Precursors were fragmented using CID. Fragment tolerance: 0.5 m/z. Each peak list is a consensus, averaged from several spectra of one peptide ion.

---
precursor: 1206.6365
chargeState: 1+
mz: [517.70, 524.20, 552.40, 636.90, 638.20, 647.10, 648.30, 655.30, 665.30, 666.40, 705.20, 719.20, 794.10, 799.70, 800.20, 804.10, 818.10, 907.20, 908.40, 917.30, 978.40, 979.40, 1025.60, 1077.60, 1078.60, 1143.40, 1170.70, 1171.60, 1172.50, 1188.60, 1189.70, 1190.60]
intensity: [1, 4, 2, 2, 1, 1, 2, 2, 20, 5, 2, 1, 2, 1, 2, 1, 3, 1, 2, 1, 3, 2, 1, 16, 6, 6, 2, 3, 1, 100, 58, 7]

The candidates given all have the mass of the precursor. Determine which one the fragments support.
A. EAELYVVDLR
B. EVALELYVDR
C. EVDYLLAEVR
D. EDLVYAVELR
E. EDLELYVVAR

B, i.e. EVALELYVDR.

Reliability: almost certain, 99%
Peak annotations: 665.30 -> y5, 978.40 -> y8, 1077.60 -> y9, 524.20 -> b5-H2O, 1188.60 -> precursor-H2O, 666.40 -> y5 M+1, 979.40 -> y8 M+1, 1078.60 -> y9 M+1